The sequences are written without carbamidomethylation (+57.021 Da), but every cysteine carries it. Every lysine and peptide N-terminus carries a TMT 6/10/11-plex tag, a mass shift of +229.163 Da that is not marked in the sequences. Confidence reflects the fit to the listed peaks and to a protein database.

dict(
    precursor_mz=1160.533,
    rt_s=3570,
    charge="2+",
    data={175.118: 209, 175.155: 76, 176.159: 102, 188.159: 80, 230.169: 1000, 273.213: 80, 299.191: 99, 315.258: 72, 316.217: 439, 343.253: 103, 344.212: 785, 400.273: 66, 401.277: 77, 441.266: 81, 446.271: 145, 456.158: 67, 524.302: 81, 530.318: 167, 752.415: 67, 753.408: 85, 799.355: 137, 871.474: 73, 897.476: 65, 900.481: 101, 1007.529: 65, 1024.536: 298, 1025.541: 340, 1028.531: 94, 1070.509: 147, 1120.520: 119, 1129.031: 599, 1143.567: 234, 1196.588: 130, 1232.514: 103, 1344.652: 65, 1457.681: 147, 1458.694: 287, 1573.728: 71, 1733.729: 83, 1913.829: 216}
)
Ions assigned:
y1: 175.118
y4: 446.271
y9: 1024.536
y11: 1196.588
y13: 1457.681
b1: 344.212
b2: 441.266
b3-CH4SO: 524.302
b5-CH4SO: 799.355
b9-CH4SO: 1232.514
a1: 316.217
tag ion: 230.169
y9 isotope: 1025.541
Likeliest peptide: NPM[Oxidation]CDNFGDQSSYISAIR (0.90)
Calculated mass: 2319.0463 Da
Matched intensity: 54%
Bonds covered: 7 of 17
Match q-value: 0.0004

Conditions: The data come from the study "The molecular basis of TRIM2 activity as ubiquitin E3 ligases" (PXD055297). The study covers Homo sapiens and Mus musculus. Sample details: method: TMT isobaric labelling, high pH reversed-phase fractionation, nanoLC-MS/MS DDA; fraction: fraction 11. Digestion protease: trypsin. Fragmentation technique: HCD.